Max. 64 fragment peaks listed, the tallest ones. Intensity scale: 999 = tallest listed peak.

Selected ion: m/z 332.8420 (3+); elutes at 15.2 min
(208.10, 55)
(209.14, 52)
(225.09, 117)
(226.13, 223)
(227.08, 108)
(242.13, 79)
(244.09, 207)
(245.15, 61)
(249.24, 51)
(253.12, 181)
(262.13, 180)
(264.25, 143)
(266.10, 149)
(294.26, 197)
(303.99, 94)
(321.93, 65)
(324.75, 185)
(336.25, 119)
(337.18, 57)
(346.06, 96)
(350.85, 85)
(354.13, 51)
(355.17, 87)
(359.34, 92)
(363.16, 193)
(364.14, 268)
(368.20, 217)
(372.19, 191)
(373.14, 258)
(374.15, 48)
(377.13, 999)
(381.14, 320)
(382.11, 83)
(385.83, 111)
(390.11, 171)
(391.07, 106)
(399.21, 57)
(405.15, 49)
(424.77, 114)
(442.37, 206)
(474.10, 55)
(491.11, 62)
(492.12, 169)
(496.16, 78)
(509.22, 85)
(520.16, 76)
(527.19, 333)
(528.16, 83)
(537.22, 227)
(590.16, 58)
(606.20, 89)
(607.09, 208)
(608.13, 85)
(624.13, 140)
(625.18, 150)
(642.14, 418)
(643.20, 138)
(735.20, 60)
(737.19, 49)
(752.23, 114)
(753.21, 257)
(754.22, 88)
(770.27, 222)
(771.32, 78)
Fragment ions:
ion	m/z
y6-H2O 2+ or y6-NH3 2+	377.13
y5	642.14
y4	527.19
y3-NH3	373.14
y6	770.27
b6 2+	368.20
y2-H2O	244.09
y7 2+	442.37
y2	262.13
y3	390.11
y4 2+	264.25
y5 13C	643.20
y6 2+	385.83
b3	355.17
y4 13C	528.16
y6 13C	771.32
b6	735.20
y3-NH3 13C	374.15
Suggested sequence: IIQDHQDK (prob. 99%)
Calculated monoisotopic mass: 995.5036 Da
Precursor error: +0.6 ppm
Share of listed intensity explained: 42%
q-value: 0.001
Observed mass: 995.504 Da
Order not fixed by the main ion series: D7-K8

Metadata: Sample origin: Bacillus subtilis subsp. subtilis NCIB 3610 = ATCC 6051 = DSM 10. Recorded for this sample: strain: NCIB 3610; material: pellicle biofilm cells; time: 28 h. Digestion protease: trypsin. Tandem mass spectra were obtained by HCD. MS2 resolution: low (0.5 m/z tolerance).